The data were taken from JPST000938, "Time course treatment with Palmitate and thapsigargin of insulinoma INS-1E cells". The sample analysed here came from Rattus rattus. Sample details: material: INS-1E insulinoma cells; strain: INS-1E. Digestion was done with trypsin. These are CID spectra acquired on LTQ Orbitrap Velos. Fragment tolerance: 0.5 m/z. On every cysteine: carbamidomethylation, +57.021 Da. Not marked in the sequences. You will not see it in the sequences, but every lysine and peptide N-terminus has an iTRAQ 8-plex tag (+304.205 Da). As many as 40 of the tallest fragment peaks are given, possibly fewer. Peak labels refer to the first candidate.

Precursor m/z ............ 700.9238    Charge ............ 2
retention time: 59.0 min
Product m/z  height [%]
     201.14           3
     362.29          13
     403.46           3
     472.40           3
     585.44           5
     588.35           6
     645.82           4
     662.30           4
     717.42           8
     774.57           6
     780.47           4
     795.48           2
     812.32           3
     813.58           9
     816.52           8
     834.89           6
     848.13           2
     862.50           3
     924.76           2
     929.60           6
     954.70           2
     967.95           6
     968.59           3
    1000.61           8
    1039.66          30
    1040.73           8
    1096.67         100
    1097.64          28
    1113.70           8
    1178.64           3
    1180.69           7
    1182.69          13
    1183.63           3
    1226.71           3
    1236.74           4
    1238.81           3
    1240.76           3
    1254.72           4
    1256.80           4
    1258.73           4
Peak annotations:
* 472.40 = y4
* 585.44 = y5
* 813.58 = y7
* 1039.66 = y9
* 362.29 = b1
* 588.35 = b3
* 717.42 = b4
* 816.52 = b5
* 929.60 = b6
* 1000.61 = b7
* 1113.70 = b8
* 1226.71 = b9
* 795.48 = y7-H2O
* 1096.67 = b8-NH3
* 1040.73 = y9 13C
* 1097.64 = b8-NH3 13C
Possible identities:
  GPEEVLALIR (prob. 0.99)
Mods: only the fixed ones
Chemical formula: C56[13C]7H109N16[15N]O18
Theoretical neutral mass: 1399.8342 Da
Error: -0.8 ppm
Bond coverage: 8 of 9
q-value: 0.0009
From protein: HAUS augmin-like complex, subunit 5 (Haus5, D4AB06)